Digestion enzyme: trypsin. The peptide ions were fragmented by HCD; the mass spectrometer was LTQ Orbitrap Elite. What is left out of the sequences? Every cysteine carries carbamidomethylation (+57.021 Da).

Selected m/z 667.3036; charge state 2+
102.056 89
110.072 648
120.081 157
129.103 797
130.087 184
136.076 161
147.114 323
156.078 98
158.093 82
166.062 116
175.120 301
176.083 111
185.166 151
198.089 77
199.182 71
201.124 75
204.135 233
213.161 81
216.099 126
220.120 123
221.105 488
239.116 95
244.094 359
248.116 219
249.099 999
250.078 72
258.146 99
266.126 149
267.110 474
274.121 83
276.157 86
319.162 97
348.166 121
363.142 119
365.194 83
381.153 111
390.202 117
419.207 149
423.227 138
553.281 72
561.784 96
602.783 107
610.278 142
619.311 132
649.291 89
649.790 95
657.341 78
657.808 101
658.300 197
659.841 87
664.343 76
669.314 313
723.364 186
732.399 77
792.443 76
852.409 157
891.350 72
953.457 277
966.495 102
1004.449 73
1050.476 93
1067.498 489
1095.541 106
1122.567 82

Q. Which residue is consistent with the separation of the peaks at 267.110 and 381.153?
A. Observed 114.043, residue mass 114.043, matched to asparagine (N).

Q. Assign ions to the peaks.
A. 175.120 [y1 +R], 610.278 [y4 +CFQ], 723.364 [y5 +L], 852.409 [y6 +E], 953.457 [y7 +T], 1067.498 [y8 +N], 602.783 [y9 2+ +H], 267.110 [b2 +EH], 381.153 [b3 +N], 158.093 [y1-NH3], 1050.476 [y8-NH3], 249.099 [b2-H2O], 363.142 [b3-H2O], 102.056 [a1], 239.116 [a2], 658.300 [parent-H2O 2+], 198.089 [internal NT-H2O], 216.099 [internal NT], 274.121 [internal LC], 110.072 [immonium H], 120.081 [immonium F]

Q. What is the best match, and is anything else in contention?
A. EHNTELCFQR (99%)
Looks chimeric with: QHVAYLSAAADGK (2+), giving 147.114 [y1], 204.135 [y2], 266.126 [b2], 319.162 [y3], 365.194 [b3], 390.202 [y4], 619.311 [y7], 966.495 [y10]